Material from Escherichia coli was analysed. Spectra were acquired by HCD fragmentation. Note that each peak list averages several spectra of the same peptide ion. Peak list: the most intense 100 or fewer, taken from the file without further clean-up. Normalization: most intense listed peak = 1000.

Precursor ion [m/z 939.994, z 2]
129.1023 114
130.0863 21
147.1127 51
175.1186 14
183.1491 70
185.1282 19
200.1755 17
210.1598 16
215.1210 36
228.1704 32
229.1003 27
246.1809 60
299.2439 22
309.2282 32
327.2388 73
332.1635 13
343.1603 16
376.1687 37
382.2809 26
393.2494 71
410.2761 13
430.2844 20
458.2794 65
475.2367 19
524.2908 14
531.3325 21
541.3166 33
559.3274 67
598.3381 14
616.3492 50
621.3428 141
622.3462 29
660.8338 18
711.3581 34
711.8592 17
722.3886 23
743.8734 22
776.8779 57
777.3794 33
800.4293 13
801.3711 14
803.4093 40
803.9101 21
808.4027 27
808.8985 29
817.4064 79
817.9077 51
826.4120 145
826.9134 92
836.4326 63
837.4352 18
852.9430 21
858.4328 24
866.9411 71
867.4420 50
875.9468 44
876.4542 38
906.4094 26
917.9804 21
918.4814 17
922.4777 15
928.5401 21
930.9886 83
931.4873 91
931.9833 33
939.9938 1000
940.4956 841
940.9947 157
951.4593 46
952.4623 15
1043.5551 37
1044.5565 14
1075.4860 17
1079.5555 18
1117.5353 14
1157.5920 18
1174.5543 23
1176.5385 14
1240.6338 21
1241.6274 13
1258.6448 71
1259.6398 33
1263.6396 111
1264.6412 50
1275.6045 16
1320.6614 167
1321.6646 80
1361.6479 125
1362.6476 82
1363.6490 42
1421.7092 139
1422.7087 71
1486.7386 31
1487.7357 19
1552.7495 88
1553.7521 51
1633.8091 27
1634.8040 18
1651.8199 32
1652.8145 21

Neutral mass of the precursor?
(m/z − 1.00728) × 2 = 1877.973 Da.

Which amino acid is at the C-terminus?
Lysine, K.

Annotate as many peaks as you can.
y1+ 147.1127, y2+ 246.1809, y3+ 393.2494, y4+ 524.2908, y5+ 621.3428, y6+ 722.3886, y7+ 836.4326, y8+ 951.4593, y9+ 1079.5555, y11+ 1263.6396, y12+ 1320.6614, y12++ 660.8338, y13+ 1421.7092, y13++ 711.3581, y14+ 1552.7495, y14++ 776.8779, y15+ 1651.8199, y15++ 826.4120, y16++ 875.9468, b2+ 228.1704, b3+ 327.2388, b4+ 458.2794, b5+ 559.3274, b6+ 616.3492, b8+ 800.4293, b10+ 1043.5551, b11+ 1157.5920, b12+ 1258.6448, b14+ 1486.7386, b14++ 743.8734, b15+ 1633.8091, b15++ 817.4064, b16++ 866.9411, y1-H2O+ 129.1023, y1-NH3+ 130.0863, b2-H2O+ 210.1598, b3-H2O+ 309.2282, b5-H2O+ 541.3166, b6-H2O+ 598.3381, b12-H2O+ 1240.6338, b15-H2O++ 808.4027, b16-NH3++ 858.4328, a2+ 200.1755, a3+ 299.2439, a4+ 430.2844, a5+ 531.3325, precursor-H2O++ 930.9886, precursor++ 939.9938, internal PM 229.1003, internal VMT 332.1635, internal TGPS 343.1603, internal PMF 376.1687, internal PMFV 475.2367, y5+ iso1 622.3462, y13++ iso1 711.8592, y14++ iso1 777.3794, b15-H2O++ iso1 808.8985, b15++ iso1 817.9077, y15++ iso1 826.9134, y7+ iso1 837.4352, b16++ iso1 867.4420, y16++ iso1 876.4542, precursor-H2O++ iso1 931.4873, precursor-H2O++ iso2 931.9833, precursor++ iso1 940.4956, precursor++ iso2 940.9947, y8+ iso1 952.4623, b10+ iso1 1044.5565, b12-H2O+ iso1 1241.6274, b12+ iso1 1259.6398, y11+ iso1 1264.6412, y12+ iso1 1321.6646, y13+ iso1 1422.7087, b14+ iso1 1487.7357, y14+ iso1 1553.7521, b15+ iso1 1634.8040, y15+ iso1 1652.8145

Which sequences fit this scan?
KVVMTGPSKDNTPMFVK (99%)

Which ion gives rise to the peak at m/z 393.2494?
For m/z 393.2494, the assignment is y3+: the last 3 residues (FVK), charge 1+.

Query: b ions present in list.
b2, b3, b4, b5, b6, b8, b10, b11, b12, b14, b15 and b16.

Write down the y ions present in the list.
y1, y2, y3, y4, y5, y6, y7, y8, y9, y11, y12, y13, y14, y15 and y16.

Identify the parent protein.
Glyceraldehyde-3-phosphate dehydrogenase A (gapA, P0A9B2), residues 116 to 132.